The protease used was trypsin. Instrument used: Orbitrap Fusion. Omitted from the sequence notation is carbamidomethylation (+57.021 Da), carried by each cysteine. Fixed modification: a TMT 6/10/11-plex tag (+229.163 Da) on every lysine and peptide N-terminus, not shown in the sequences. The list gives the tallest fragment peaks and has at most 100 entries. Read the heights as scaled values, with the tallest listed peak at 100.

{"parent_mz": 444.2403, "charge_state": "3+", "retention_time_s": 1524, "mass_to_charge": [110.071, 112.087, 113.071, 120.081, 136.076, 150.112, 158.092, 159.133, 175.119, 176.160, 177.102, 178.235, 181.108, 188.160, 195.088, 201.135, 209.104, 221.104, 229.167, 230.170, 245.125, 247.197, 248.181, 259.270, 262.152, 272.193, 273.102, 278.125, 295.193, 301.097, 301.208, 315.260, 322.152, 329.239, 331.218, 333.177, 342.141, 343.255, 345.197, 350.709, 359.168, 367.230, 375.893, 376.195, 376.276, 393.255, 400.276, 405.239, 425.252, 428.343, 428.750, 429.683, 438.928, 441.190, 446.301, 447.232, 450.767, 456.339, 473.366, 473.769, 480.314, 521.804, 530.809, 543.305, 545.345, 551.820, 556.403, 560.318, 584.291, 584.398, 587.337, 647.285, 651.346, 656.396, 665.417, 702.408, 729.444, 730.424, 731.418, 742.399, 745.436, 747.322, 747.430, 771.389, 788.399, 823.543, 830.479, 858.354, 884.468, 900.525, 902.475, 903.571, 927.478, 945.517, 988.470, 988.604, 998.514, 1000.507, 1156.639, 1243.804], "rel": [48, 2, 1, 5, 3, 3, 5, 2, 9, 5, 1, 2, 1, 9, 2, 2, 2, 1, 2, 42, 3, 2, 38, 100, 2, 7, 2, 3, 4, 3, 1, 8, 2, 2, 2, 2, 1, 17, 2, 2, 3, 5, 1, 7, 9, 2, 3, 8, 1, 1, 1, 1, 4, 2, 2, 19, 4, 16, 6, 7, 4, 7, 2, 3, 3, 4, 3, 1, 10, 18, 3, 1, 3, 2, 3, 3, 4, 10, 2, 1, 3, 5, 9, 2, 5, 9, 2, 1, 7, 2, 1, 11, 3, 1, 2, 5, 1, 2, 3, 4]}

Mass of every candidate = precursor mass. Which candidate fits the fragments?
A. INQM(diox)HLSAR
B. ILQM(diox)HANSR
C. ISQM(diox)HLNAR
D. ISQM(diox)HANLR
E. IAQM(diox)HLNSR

B, ILQM(diox)HANSR.

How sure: 90%
Ions assigned: [(175.119, "y1 +R"), (262.152, "y2 +S"), (376.195, "y3 +N"), (447.232, "y4 +A"), (584.291, "y5 +H"), (747.322, "y6 +M(diox)"), (988.470, "y8 +LQ"), (343.255, "b1 +I"), (456.339, "b2 +L"), (584.398, "b3 +Q"), (747.430, "b4 +M(diox)"), (158.092, "y1-NH3"), (245.125, "y2-NH3"), (359.168, "y3-NH3"), (858.354, "y7-NH3"), (429.683, "y7-NH3^2"), (315.260, "a1"), (428.343, "a2"), (556.403, "a3"), (110.071, "Imm-H"), (112.087, "Imm-R-NH3"), (230.170, "whole tag")]